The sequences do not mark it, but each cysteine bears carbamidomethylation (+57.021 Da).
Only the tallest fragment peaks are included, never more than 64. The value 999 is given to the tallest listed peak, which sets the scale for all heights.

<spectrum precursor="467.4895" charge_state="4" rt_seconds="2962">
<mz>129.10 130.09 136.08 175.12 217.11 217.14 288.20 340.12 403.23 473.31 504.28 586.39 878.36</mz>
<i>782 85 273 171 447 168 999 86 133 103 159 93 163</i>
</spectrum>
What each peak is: 175.12 is y_1, 288.20 is y_2, 403.23 is y_3, 504.28 is y_4, 136.08 is imm(Y)
Sequence: LKAYGDGREELMTDIR
Match confidence: probable
PTMs: none
Precursor error: -0.9 ppm
Share of listed intensity explained: 47%
Backbone bonds with an ion: 4 of 15
Source protein: Sua5/YciO/YrdC/YwlC family protein (IGS65_001690, A0AAX1K366)
Precursor neutral mass: 1865.929 Da
Residues whose order the peaks leave open: L1-M12

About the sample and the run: In terms of species, the sample is from Streptococcus mutans serotype C. Experimental condition: material: cytoplasmic membrane; medium: Terleckyj defined medium; genotype: srtA deletion. Proteolysis: trypsin. MS used: Q Exactive HF.